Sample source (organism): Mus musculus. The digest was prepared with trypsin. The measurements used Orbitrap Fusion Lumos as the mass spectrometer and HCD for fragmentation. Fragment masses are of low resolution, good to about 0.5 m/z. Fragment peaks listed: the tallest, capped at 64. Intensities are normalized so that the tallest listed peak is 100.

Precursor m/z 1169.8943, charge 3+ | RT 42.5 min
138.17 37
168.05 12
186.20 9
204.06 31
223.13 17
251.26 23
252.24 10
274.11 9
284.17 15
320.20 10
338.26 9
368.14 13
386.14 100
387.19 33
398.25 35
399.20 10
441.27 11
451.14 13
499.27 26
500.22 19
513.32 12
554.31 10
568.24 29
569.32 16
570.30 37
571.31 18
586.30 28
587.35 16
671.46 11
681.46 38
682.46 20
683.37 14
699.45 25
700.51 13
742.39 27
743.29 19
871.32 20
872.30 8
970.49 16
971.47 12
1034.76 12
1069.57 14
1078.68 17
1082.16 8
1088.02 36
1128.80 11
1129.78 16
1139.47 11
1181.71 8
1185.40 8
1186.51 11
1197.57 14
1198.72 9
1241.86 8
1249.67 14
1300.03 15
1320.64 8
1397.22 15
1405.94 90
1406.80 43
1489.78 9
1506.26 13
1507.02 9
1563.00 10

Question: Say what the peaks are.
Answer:
y2 +HK	284.17
y4 +GG	398.25
y5 +D	513.32
y6 +G	570.30
y8 +GD	742.39
y9 +E	871.32
y10 +V	970.49
y11 +V	1069.57
y12 +Q	1197.57
y20 2+	1034.76
y22 2+ +TS	1128.80
y23 2+ +L	1185.40
y24 2+ +E	1249.67
b3 +TFH	386.14
b4 +L	499.27
b5 +S	586.30
b6 +L	699.45
b10	1139.47
b3-H2O	368.14
b5-H2O	568.24
b3 13C	387.19
y4 13C	399.20
y6 13C	571.31
b6 13C	700.51
y9 13C	872.30
y10 13C	971.47
y12 13C	1198.72

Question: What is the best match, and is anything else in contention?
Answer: TFHLSLPDVELTSPVSSHAEYQVVEGDGDGGHK
How sure: 0.99
Competing matches: none